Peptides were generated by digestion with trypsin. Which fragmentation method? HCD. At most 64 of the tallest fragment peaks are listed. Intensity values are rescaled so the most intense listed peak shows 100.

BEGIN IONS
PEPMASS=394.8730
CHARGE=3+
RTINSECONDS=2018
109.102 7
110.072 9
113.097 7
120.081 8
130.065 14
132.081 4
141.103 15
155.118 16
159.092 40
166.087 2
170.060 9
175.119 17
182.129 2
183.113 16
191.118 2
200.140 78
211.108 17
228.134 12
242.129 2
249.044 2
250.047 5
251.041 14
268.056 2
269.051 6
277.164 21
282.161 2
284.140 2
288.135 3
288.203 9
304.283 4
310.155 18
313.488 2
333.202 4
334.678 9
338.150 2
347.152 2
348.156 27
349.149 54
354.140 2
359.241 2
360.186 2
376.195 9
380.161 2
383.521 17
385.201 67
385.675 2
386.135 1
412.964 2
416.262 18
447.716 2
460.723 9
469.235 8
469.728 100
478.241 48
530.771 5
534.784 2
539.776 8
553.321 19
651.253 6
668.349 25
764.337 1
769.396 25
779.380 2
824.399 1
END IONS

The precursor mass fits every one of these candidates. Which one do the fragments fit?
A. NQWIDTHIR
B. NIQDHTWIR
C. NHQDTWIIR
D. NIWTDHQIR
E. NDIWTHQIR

D: NIWTDHQIR.

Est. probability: 0.99
Interpreted peaks: 175.119 [y1], 288.203 [y2], 416.262 [y3], 553.321 [y4], 277.164 [y4++], 668.349 [y5], 334.678 [y5++], 769.396 [y6], 385.201 [y6++], 478.241 [y7++], 534.784 [y8++], 228.134 [b2], 376.195 [y6-H2O++], 469.235 [y7-H2O++], 469.728 [y7-NH3++], 211.108 [b2-NH3], 200.140 [a2], 288.135 [int. WT], 354.140 [int. TDH], 110.072 [imm H], 159.092 [imm W]